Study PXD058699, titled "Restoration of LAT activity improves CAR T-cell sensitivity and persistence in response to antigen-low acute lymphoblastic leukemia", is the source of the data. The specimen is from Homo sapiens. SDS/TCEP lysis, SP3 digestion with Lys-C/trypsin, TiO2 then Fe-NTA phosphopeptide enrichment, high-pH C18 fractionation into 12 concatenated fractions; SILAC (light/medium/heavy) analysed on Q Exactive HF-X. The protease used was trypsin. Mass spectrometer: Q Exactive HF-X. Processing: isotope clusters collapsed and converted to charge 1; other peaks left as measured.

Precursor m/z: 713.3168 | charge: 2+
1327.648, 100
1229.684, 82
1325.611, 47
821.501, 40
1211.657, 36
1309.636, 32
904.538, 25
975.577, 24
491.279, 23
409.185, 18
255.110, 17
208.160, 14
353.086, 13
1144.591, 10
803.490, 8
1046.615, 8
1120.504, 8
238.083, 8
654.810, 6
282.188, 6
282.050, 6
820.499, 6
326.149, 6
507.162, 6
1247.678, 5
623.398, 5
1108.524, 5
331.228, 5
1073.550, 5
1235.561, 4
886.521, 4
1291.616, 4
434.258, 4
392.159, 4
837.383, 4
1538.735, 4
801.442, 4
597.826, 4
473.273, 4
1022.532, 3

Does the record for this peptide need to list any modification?
Yes, record phosphorylation on S1, phosphorylation on T5, a SILAC label on K8 and a SILAC label on K13.

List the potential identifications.
S[Phospho]NAAT[Phospho]PTK[Label:2H(4)]GPEGK[Label:2H(4)]
Reliability: 99%

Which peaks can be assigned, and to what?
208.160 is y2; 255.110 is b3-H3PO4; 282.050 is b2; 326.149 is b4-H3PO4; 331.228 is internal PTK[Label:2H(4)]; 353.086 is b3; 434.258 is y4; 473.273 is y5-H2O; 491.279 is y5; 507.162 is b5-H3PO4; 623.398 is y6; 803.490 is y8-H2O; 821.501 is y8; 837.383 is b8-H3PO4; 904.538 is y9-H3PO4; 975.577 is y10-H3PO4; 1046.615 is y11-H3PO4; 1073.550 is y10; 1120.504 is b11-H3PO4; 1144.591 is y11

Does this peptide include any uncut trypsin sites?
No missed cleavages.

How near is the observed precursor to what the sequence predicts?
m/z calculated: 713.3168. Resulting error: +0.1 ppm.

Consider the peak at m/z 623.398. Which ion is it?
The ion observed at m/z 623.398 is y6. It represents the last 6 residues (KGPEGK), charge 1+.

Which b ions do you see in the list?
b2 and b3.